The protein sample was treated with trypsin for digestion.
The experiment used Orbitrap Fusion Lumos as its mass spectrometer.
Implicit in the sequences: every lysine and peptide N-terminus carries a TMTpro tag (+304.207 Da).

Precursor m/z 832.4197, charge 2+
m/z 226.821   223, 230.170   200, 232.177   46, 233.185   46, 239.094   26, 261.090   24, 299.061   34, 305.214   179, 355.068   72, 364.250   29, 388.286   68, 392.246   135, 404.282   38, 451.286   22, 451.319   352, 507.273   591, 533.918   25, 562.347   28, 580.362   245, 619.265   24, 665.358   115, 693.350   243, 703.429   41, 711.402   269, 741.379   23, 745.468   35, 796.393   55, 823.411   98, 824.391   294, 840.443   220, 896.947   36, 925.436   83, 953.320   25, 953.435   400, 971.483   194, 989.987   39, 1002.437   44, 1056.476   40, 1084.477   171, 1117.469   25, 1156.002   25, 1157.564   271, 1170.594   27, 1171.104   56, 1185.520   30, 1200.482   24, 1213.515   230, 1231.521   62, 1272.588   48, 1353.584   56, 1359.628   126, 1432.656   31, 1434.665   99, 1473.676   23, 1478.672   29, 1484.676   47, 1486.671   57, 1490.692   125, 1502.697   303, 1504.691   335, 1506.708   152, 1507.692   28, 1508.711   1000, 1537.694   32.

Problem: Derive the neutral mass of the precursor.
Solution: 1662.825 Da, the result of (m/z minus 1.00728) times 2.

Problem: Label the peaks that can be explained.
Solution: 451.319 y1, 580.362 y2, 711.402 y3, 840.443 y4, 971.483 y5, 1157.564 y6, 1272.588 y7, 392.246 b1, 507.273 b2, 693.350 b3, 824.391 b4, 953.435 b5, 1084.477 b6, 1213.515 b7, 562.347 y2-18, 364.250 a1, 665.358 a3, 796.393 a4, 925.436 a5, 1056.476 a6, 1185.520 a7, 823.411 precursor-18^2+, 261.090 ME internal, 305.214 cleaved tag

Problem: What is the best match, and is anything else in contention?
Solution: SDWMEMEK (0.99)

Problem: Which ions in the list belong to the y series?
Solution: y1, y2, y3, y4, y5, y6 and y7.

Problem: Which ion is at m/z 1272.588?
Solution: m/z 1272.588: y7, the last 7 residues (DWMEMEK), charge 1+.

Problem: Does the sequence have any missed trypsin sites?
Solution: Zero.